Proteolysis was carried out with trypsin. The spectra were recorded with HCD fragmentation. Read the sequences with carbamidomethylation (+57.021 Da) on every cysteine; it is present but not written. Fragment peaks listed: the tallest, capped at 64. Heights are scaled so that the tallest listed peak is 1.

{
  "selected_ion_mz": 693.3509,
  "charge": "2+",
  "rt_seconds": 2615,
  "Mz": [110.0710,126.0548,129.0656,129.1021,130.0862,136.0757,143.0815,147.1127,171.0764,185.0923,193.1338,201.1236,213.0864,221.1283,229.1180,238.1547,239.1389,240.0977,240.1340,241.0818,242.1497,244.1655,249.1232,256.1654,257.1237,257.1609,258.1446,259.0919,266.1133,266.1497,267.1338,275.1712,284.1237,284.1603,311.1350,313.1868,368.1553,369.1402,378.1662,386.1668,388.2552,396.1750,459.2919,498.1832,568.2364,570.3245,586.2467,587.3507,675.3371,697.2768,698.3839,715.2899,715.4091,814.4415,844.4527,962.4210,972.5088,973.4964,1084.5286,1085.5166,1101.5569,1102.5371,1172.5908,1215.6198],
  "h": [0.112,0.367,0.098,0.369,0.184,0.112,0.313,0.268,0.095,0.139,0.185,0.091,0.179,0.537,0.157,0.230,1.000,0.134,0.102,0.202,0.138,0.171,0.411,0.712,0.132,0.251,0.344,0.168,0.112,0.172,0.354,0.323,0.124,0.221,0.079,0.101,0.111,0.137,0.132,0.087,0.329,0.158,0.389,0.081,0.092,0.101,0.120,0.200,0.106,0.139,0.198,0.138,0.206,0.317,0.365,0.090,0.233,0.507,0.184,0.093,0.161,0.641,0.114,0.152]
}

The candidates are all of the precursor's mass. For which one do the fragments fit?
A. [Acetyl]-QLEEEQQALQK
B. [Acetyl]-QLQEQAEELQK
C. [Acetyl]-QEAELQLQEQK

Candidate A: [Acetyl]-QLEEEQQALQK. Matched b and y ions: 12 for A, 7 for B and 4 for C.

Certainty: secure
Fragment annotation:
y(1)-H2O	129.1021
y(1)-NH3	130.0862
a(1)	143.0815
y(1)	147.1127
b(1)	171.0764
internal EE-H2O	241.0818
internal LQ	242.1497
a(2)	256.1654
internal QQ	257.1237
y(2)-H2O	257.1609
y(2)-NH3	258.1446
internal EE	259.0919
b(2)-H2O	266.1497
b(2)-NH3	267.1338
y(2)	275.1712
b(2)	284.1603
internal QAL	313.1868
internal EQQ-H2O	368.1553
internal EQQ	386.1668
y(3)	388.2552
b(3)-NH3	396.1750
y(4)	459.2919
y(5)-NH3	570.3245
y(5)	587.3507
y(6)-NH3	698.3839
y(6)	715.4091
y(7)	844.4527
y(8)	973.4964
y(9)-H2O	1084.5286
y(9)-NH3	1085.5166
y(9)	1102.5371
y(10)	1215.6198